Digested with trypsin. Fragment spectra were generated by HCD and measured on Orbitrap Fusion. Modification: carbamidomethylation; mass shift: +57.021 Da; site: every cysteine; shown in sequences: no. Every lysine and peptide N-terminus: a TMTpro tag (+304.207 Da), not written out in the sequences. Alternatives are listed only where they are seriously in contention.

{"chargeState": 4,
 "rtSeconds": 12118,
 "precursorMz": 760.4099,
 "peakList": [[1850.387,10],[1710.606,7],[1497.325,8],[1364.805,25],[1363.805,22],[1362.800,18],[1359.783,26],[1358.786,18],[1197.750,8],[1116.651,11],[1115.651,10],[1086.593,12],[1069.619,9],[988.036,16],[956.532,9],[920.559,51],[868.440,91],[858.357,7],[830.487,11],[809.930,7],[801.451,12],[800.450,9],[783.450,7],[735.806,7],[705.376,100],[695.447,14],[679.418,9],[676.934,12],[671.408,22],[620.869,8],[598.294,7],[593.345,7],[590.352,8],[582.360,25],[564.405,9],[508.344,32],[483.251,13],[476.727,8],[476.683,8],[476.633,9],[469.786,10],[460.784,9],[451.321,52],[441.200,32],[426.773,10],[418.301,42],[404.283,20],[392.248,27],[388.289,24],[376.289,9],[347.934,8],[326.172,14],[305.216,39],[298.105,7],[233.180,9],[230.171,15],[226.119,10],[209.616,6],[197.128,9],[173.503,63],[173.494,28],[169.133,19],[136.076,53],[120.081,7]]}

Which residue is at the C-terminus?
Lysine, i.e. K.

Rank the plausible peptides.
SPTDYPVEDAFCKPQLMK
Posterior probability: 99%

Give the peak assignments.
451.32 = y1+, 582.36 = y2+, 695.45 = y3+, 920.56 = y5+, 460.78 = y5++, 676.93 = y6++, 830.49 = y8++, 988.04 = y11++, 392.25 = b1+, 590.35 = b3+, 705.38 = b4+, 868.44 = b5+, 326.17 = int(PVE), 441.20 = int(PVED), 120.08 = immonium F, 136.08 = immonium Y, 305.22 = whole tag

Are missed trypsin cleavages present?
Missed cleavages: none.